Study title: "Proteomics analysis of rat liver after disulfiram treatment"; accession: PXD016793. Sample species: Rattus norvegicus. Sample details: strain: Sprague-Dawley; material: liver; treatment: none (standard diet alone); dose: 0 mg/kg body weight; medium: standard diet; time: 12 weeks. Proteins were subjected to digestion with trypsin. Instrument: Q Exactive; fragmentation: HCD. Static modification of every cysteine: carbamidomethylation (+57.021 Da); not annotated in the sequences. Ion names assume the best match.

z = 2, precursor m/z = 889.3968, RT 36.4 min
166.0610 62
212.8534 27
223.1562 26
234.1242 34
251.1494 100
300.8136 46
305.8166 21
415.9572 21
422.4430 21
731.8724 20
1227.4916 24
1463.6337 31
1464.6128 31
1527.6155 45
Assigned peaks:
  1227.4916 y10
  1527.6155 y14
  251.1494 b2 +IH
  1463.6337 y14-CH4SO
  223.1562 a2
Shortlist:
1. IHGGSVVEM[Oxidation]QGDEM[Oxidation]TR [low, 60%]